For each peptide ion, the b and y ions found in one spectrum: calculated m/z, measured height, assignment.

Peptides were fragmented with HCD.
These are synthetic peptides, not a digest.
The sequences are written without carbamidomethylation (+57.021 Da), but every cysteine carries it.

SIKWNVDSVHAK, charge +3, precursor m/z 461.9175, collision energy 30
147.113 7 y1
178.108 2 y3++
201.123 16 b2
218.150 15 y2
227.642 2 y4++
271.158 10 y5++
315.174 8 b5++
328.672 7 y6++
329.218 4 b3
355.209 41 y3
364.708 1 b6++
378.206 4 y7++
422.222 1 b7++
454.277 12 y4
515.298 7 b4
541.309 58 y5
583.801 18 b10++
592.315 48 y10++
629.341 50 b5
648.857 4 y11++
656.336 100 y6
728.409 3 b6
755.405 13 y7
843.436 2 b7
869.448 13 y8
930.468 1 b8
1029.536 1 b9
1055.527 11 y9

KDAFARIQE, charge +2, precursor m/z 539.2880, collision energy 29
148.060 12 y1
244.129 17 b2
276.119 4 y2
315.166 7 b3
345.190 2 b6++
401.732 2 b7++
462.235 3 b4
465.761 19 b8++
545.304 7 y4
616.341 26 y5
763.410 27 y6
802.457 5 b7
834.447 68 y7
930.516 2 b8
949.474 100 y8

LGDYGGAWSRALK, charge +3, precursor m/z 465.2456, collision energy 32
147.113 58 y1
171.113 43 b2
260.197 13 y2
286.140 31 b3
331.234 4 y3
380.727 5 y6++
444.756 20 y8++
473.267 67 y9++
487.335 6 y4
554.799 94 y10++
574.367 45 y5
612.312 33 y11++
640.823 100 y12++
760.446 67 y6
831.484 22 y7
888.505 37 y8
945.526 80 y9
1108.590 8 y10
1134.533 13 b11

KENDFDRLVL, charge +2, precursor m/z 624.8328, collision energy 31
132.102 7 y1
231.170 4 y2
258.145 7 b2
372.188 5 b3
453.209 14 b7++
487.215 9 b4
500.355 20 y4
509.751 22 b8++
559.285 46 b9++
615.382 8 y5
749.310 9 b6
762.451 44 y6
877.478 24 y7
991.521 100 y8
1120.563 83 y9

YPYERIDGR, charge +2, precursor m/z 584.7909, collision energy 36
175.119 31 y1
232.140 100 y2
261.123 4 b2
308.680 5 y5++
347.167 4 y3
454.733 4 y7++
460.251 4 y4
503.259 24 y8++
709.330 5 b5
937.441 50 b7

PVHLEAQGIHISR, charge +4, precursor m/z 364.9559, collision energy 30
167.597 13 b3++
175.119 28 y1
197.128 4 b2
224.139 4 b4++
228.138 6 y6+++
256.651 71 y4++
262.151 57 y2
288.661 21 b5++
313.193 6 y5++
324.179 10 b6++
334.187 86 b3
341.703 22 y6++
375.235 100 y3
388.208 4 b7++
405.733 10 y7++
416.719 5 b8++
420.898 33 y11+++
441.251 27 y8++
447.271 13 b4
453.921 9 y12+++
505.773 15 y9++
512.294 99 y4
562.315 8 y10++
576.314 14 b5
625.378 12 y5
647.351 8 b6
682.399 56 y6
810.458 9 y7
832.431 14 b8
881.495 7 y8
1010.538 2 y9

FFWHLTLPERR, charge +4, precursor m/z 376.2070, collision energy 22
166.114 4 y2++
175.119 2 y1
279.161 3 y4++
295.144 3 b2
295.515 1 y7+++
309.645 2 b4++
331.220 2 y2
335.703 3 y5++
341.202 27 y8+++
386.227 15 y6++
403.228 71 y9+++
442.769 35 y7++
452.251 100 y10+++
511.299 54 y8++
557.315 2 y4
604.338 7 y9++
618.282 1 b4
771.447 1 y6

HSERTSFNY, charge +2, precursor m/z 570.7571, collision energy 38
182.081 55 y1
225.098 78 b2
255.625 6 b4++
296.124 18 y2
306.148 5 b5++
349.664 42 b6++
354.141 6 b3
394.190 4 y6++
423.199 28 b7++
443.193 3 y3
458.712 3 y7++
480.220 43 b8++
510.242 11 b4
530.225 1 y4
611.290 3 b5
631.272 1 y5
698.322 14 b6
787.373 12 y6
845.390 18 b7
916.416 24 y7
959.433 22 b8
1003.448 100 y8

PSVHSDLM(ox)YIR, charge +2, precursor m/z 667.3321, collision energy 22
175.119 44 y1
185.092 10 b2
284.160 23 b3
421.219 66 b4
525.755 70 y8++
575.290 83 y9++
618.806 40 y10++
623.278 20 b6
711.386 35 y5
826.413 38 y6
913.445 100 y7
1050.504 52 y8
1159.545 16 b10

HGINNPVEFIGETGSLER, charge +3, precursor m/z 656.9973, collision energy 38
175.119 26 y1
195.088 4 b2
268.632 5 b5++
304.162 5 y2
308.172 4 b3
317.159 15 b6++
366.693 10 b7++
417.246 2 y3
422.215 11 b4
431.214 2 b8++
504.278 5 y4
536.258 100 b5
561.291 18 b10++
561.299 18 y5
633.310 1 b6
662.347 22 y6
732.379 11 b7
774.389 1 y14++
791.389 9 y7
833.415 4 b16++
848.411 72 y8
861.421 32 b8
961.495 13 y9
1008.490 14 b9
1108.563 8 y10
1237.606 13 y11